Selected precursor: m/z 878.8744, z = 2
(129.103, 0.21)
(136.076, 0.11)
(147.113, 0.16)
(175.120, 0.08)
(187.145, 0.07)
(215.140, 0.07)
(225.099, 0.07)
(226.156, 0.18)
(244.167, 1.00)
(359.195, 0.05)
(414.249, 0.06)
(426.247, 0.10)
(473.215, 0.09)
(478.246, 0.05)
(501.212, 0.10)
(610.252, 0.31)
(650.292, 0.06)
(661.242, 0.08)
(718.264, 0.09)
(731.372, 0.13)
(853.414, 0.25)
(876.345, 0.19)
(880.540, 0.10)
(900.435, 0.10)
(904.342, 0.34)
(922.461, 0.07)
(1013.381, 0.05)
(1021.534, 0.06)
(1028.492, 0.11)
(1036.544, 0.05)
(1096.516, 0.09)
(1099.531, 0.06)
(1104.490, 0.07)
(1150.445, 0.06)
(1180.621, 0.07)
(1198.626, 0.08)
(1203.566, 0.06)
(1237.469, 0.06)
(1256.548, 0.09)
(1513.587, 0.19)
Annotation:
| m/z | ion |
|---|---|
| 129.103 | y1-18 |
| 136.076 | Y immonium |
| 147.113 | y1 |
| 225.099 | int SH |
| 226.156 | y2-18 |
| 244.167 | y2 |
| 359.195 | y3 |
| 473.215 | a4 |
| 501.212 | b4 |
| 610.252 | int PSFYD |
| 661.242 | b5 |
| 718.264 | b6 |
| 853.414 | y7 |
| 876.345 | a7 |
| 904.342 | b7 |
| 1096.516 | y9 |
| 1256.548 | y10 |
| 1513.587 | b12 |
Best match: FESHC(cam)GWPSFYDPK
Confidence in the match: 99%
PTMs: carbamidomethylation on C5
Mass error: -0.5 ppm
Explained intensity: 69%
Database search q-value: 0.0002
Species: Streptomyces rimosus

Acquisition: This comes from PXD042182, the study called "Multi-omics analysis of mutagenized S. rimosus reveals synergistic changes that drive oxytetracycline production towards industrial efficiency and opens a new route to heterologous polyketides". Sample origin: Streptomyces rimosus subsp. rimosus. Recorded for this sample: material: cells. The proteins had been digested by trypsin. The instrument in this experiment was Q Exactive HF. Note that fragments of known charge are reported as if singly charged.